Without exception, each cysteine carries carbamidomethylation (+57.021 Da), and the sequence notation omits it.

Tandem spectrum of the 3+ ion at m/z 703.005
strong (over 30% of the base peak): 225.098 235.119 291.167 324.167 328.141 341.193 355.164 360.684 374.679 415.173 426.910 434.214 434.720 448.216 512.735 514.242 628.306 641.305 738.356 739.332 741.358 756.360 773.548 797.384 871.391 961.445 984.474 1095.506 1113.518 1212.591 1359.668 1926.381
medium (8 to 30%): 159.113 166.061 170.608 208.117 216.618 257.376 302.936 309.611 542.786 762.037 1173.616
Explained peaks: 291.167 = y3+ | 628.306 = y6+ | 756.360 = y7+ | 871.391 = y8+ | 984.474 = y9+ | 1113.518 = y10+ | 1212.591 = y11+ | 1359.668 = y12+ | 797.384 = y14++ | 324.167 = b3+ | 514.242 = b4+ | 374.679 = b6++ | 448.216 = b7++ | 738.356 = y7-H2O+ | 739.332 = y7-NH3+ | 1095.506 = y10-H2O+ | 159.113 = a2+ | 225.098 = internal SH | 235.119 = internal PH | 328.141 = internal HW(kyn) | 415.173 = internal SHW(kyn)
Rank 1: VSHW(kyn)PHFVEIDQAHESGK (prob. 90%)
Elemental formula: C94H135N27O29
Monoisotopic mass: 2105.9919 Da
Share of listed intensity explained: 60%
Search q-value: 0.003
Protein: YD repeat protein (Fjoh_0606, A5FMC0)
Location: 334-351
Protein's organism: Flavobacterium johnsoniae
Precursor neutral mass: 2105.993 Da
Stretches of unproven order: V1-H3, P5-H6, A13-E15, S16-K18

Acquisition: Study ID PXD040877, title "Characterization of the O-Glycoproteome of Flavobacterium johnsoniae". The sample analysed here came from Flavobacterium johnsoniae UW101. Sample details: strain: UW101; extract: SDS-PAGE gel bands, trypsin digest. The proteins were cleaved with trypsin. Spectrometer: Orbitrap Fusion Lumos.